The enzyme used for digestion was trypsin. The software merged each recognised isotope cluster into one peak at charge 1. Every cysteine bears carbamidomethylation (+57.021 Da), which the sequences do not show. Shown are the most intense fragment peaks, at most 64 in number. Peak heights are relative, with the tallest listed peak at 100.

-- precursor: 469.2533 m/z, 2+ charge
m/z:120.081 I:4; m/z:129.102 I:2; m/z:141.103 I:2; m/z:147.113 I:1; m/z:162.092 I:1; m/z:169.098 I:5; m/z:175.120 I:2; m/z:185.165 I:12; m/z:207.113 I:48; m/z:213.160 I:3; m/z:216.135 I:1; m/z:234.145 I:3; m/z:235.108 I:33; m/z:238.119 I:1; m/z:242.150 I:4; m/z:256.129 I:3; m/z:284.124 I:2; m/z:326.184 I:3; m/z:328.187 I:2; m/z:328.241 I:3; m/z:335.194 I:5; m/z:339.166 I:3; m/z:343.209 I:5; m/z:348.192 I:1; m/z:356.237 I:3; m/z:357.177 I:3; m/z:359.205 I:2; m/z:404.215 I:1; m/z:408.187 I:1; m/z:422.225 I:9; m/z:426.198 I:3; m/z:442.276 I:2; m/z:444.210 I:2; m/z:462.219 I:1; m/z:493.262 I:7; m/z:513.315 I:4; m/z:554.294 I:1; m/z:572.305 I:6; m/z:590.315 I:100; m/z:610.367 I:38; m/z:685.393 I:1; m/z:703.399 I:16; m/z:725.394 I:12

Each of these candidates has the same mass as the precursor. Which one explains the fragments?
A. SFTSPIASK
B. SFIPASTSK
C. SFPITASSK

SFIPASTSK, labeled B. b and y ions matched in the spectrum: 4 for A, 9 for B and 5 for C.

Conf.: firm
Fragment annotation: 590.32 [y6] | 207.11 [a2] | 235.11 [b2] | 703.40 [y7] | 422.23 [y4] | 493.26 [y5] | 572.31 [y6-H2O] | 335.19 [y3] | 169.10 [int(PA)] | 120.08 [Imm-F] | 357.18 [int(PAST)] | 256.13 [int(PAS)] | 234.15 [y2] | 444.21 [int(PASTS)] | 141.10 [int(PA-CO)] | 129.10 [y1-H2O] | 404.22 [y4-H2O] | 238.12 [int(PAS-H2O)] | 348.19 [b3] | 147.11 [y1] | 216.14 [y2-H2O] | 685.39 [y7-H2O]